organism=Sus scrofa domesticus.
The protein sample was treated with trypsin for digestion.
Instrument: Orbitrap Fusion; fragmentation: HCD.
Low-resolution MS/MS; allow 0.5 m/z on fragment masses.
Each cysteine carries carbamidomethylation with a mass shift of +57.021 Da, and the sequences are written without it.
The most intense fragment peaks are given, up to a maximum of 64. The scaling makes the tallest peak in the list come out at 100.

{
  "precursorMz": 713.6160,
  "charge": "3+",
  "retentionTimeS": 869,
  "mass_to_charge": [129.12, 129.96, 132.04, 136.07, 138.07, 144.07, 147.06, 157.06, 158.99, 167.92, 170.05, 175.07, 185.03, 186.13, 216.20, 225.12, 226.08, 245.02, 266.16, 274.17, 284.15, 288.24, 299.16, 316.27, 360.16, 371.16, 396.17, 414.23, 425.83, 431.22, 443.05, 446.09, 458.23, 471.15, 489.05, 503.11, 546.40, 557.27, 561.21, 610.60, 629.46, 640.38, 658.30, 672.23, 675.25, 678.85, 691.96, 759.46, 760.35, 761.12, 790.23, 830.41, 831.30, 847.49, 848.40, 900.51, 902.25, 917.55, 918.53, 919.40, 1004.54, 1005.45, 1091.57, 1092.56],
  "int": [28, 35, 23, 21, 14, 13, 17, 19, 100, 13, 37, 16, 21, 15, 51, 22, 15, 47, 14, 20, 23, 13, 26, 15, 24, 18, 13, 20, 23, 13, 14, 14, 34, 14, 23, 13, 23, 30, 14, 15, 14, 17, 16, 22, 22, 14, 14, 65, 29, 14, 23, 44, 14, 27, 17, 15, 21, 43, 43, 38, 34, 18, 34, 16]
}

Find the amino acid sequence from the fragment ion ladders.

From precursor m/z 713.6160 and charge 3+, the neutral mass comes to 2137.826 Da.

y series from the C-terminal end, starting value H2O + H+ (19.018):
y1 147.06: +128.04 = K/Q
y2 284.15: +137.09 = H
y3 371.16: +87.01 = S
y4 458.23: +87.07 = S
y5 557.27: +99.04 = V
y6 672.23: +114.96 = D
y7 759.46: +87.23 = S
y8 830.41: +70.95 = A
y9 917.55: +87.14 = S
y10 1004.54: +86.99 = S
y11 1091.57: +87.03 = S
Mass difference, last y ion to MH+: 1047.26 = a gap that this step does not resolve

Beginning at a proton (1.007), read the b ions from the N-terminus:
b2 316.27: +315.26 = maybe E + W; order not shown
b3 431.22: +114.95 = D
b5 675.25: +244.03 = maybe D + E, or F + P, or L/I + M, or M(+15.99) + P; order not shown

Across the two ladders, b 675.25 to the complement of y 1091.57: 373.02 = a gap that this step does not resolve

Result: [gap 315.26]D[gap 244.03][gap 373.02]SSSASDVSSH(K/Q), incomplete where a mass is shown.

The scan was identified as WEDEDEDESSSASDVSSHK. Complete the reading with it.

315.26: WE, 315.122 by calculation
244.03: ED, 244.070 by calculation
373.02: EDE, 373.112 by calculation
Whole peptide: calculated 2137.820 Da, measured 2137.826.

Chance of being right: 0.99
Fragment matches: y1 at 147.06; y2 at 284.15; y3 at 371.16; y4 at 458.23; y5 at 557.27; y6 at 672.23; y7 at 759.46; y8 at 830.41; y9 at 917.55; y10 at 1004.54; y10^2+ at 503.11; y11 at 1091.57; y11^2+ at 546.40; y13^3+ at 446.09; y15^2+ at 790.23; b2 at 316.27; b3 at 431.22; b3^2+ at 216.20; b5 at 675.25; y1-H2O at 129.12; y2-H2O at 266.16; a2 at 288.24; immonium W at 158.99; y7 M+1 at 760.35; y8 M+1 at 831.30; y10 M+1 at 1005.45; y11 M+1 at 1092.56